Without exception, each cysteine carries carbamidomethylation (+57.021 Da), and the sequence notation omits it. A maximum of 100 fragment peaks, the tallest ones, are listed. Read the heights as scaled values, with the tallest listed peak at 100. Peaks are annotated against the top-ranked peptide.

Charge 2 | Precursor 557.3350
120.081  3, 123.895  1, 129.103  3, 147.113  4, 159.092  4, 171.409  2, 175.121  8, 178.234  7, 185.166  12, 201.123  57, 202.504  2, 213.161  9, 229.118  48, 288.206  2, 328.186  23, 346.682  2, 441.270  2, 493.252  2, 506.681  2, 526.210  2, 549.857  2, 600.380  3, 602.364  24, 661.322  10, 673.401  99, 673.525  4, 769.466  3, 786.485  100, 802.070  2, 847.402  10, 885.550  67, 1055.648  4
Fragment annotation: 175.121 -> y1, 288.206 -> y2, 602.364 -> y5, 673.401 -> y6, 786.485 -> y7, 885.550 -> y8, 229.118 -> b2, 328.186 -> b3, 441.270 -> b4, 769.466 -> y7-NH3, 201.123 -> a2, 185.166 -> IV-CO internal, 213.161 -> IV internal
Candidate: DIVIANTVIR (prob. 99%)
Formula: C49H88N14O15 | Mass error: +0.1 ppm | Backbone bonds with an ion: 6 of 9 | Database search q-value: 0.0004 | Measured neutral mass: 1112.655 Da | Order not shown by the fragments: D1-I2, N6-V8

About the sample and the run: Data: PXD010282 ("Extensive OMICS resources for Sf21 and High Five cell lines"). Organisms in this study: Spodoptera frugiperda and Trichoplusia ni. Sample conditions: strain: High Five; material: cells; extract: tryptic peptides, high pH reversed-phase prefractionated; method: MaxQuant Andromeda peak list, HCD FTMS. Peptides were generated by digestion with trypsin. These are deconvoluted peaks, so an ion of higher charge, the precursor included, can appear at its 1+ m/z.